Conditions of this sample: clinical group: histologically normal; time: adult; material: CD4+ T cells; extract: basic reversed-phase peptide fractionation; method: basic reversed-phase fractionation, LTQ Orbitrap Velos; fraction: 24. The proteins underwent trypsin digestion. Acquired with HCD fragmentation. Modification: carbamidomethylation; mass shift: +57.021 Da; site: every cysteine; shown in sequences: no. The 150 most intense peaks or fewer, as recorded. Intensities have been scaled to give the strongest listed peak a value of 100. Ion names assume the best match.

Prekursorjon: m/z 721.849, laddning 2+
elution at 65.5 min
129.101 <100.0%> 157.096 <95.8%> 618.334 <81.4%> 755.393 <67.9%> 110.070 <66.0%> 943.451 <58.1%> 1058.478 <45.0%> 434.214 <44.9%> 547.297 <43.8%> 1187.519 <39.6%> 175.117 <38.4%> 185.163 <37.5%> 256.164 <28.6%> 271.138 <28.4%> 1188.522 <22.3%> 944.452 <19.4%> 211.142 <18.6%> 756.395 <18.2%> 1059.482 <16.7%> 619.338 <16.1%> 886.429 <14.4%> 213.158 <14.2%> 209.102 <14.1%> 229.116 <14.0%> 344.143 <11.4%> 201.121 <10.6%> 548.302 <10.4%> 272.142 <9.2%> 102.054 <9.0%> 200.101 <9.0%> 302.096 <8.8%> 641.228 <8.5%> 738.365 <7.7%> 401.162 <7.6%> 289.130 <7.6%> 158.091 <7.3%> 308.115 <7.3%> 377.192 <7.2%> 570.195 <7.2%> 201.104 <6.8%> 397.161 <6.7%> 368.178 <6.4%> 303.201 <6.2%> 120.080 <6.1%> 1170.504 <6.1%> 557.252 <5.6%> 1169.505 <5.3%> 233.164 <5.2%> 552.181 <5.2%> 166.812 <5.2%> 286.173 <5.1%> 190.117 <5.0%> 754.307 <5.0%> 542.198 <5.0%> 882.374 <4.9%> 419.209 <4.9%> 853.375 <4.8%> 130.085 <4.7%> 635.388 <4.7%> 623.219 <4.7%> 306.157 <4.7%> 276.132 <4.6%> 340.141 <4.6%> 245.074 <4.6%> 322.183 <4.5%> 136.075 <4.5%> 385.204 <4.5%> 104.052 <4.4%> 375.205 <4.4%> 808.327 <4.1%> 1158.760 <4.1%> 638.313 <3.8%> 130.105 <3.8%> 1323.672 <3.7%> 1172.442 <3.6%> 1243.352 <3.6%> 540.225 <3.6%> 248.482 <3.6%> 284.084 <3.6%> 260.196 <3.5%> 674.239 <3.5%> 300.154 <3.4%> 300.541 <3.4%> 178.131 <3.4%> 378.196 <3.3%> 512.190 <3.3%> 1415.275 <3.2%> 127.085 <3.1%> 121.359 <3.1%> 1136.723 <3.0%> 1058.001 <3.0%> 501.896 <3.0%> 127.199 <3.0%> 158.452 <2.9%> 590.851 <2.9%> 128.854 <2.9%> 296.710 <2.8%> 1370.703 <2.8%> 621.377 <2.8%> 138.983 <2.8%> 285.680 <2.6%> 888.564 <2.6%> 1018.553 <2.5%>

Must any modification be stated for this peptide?
Yes, the peptide carries carbamylation on the N-terminus.

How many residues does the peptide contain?
Residues: 13.

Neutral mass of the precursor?
It is 1441.683 Da, since (m/z − 1.00728) × 2 gives that value.

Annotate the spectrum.
y1 +R = 175.117 | y2 +M = 306.157 | y3 +A = 377.192 | y4 +G = 434.214 | y5 +L = 547.297 | y6 +A = 618.334 | y7 +H = 755.393 | y8 +M = 886.429 | y9 +G = 943.451 | y10 +D = 1058.478 | y11 +E = 1187.519 | b1 +[Carbamyl]-L = 157.096 | b2 +V = 256.164 | b3 +E = 385.204 | b5 +DG = 557.252 | y1-17 = 158.091 | y2-17 = 289.130 | y7-17 = 738.365 | y11-18 = 1169.505 | a1 = 129.101 | internal VE-28 = 201.121 | internal HA = 209.102 | internal VE = 229.116 | internal ED = 245.074 | internal EDG-18 = 284.084 | internal EDG = 302.096 | internal HAL = 322.183 | internal MHA = 340.141 | internal VED = 344.143 | internal GMHA = 397.161 | internal VEDG = 401.162 | immonium E = 102.054 | immonium M = 104.052 | immonium H = 110.070 | a1 iso1 = 130.105 | y3 iso1 = 378.196 | y5 iso1 = 548.302 | y6 iso1 = 619.338 | y7 iso1 = 756.395 | y9 iso1 = 944.452 | y10 iso1 = 1059.482 | y11-18 iso1 = 1170.504 | y11 iso1 = 1188.522

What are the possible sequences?
[Carbamyl]-LVEDGMHALGAMR, 0.99

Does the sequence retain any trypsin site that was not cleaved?
No site was missed.

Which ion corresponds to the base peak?
m/z 129.101 = a1; the first residue (L), charge 1+, minus CO.

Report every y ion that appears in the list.
y1, y2, y3, y4, y5, y6, y7, y8, y9, y10 and y11.